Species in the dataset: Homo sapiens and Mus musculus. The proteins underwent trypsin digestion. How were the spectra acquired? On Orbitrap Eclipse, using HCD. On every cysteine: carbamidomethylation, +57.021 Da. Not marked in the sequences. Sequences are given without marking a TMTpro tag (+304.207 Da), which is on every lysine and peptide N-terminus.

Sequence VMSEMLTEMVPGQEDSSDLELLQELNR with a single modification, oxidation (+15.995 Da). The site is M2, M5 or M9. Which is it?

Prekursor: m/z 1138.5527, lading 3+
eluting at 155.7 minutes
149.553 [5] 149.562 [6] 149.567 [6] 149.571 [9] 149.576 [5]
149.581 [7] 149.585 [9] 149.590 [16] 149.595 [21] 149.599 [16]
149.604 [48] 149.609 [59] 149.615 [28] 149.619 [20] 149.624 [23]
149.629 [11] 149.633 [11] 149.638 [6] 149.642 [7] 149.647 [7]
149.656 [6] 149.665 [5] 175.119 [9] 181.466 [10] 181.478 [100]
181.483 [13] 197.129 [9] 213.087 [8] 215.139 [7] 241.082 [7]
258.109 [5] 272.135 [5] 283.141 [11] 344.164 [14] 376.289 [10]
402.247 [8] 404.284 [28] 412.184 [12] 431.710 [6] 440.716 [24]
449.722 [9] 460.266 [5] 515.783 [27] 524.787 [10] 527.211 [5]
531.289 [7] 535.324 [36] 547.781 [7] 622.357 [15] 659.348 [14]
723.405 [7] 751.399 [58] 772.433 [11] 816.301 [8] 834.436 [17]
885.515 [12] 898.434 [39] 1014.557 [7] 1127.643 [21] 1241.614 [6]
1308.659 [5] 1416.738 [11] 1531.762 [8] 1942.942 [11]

A fit to b(2) at 535.324, b(3) at 622.357 and b(4) at 751.399 is obtained with M5 and not with M2. When tested against b(5) at 898.434 and b(8) at 1241.614, the placement at M5 holds and the placement at M9 does not. Site = M5; peptide = VMSEM(+15.99)LTEMVPGQEDSSDLELLQELNR.

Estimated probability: 0.99
Matched peaks: 175.119 [y(1)], 402.247 [y(3)], 531.289 [y(4)], 659.348 [y(5)], 772.433 [y(6)], 885.515 [y(7)], 1014.557 [y(8)], 1127.643 [y(9)], 1416.738 [y(12)], 1531.762 [y(13)], 1942.942 [y(17)], 404.284 [b(1)], 535.324 [b(2)], 622.357 [b(3)], 751.399 [b(4)], 898.434 [b(5)], 1241.614 [b(8)], 272.135 [y(2)-NH3], 834.436 [b(5)-CH4SO], 1308.659 [b(9)-CH4SO], 376.289 [a(1)], 723.405 [a(4)], 283.141 [internal PGQ], 412.184 [internal PGQE], 527.211 [internal PGQED]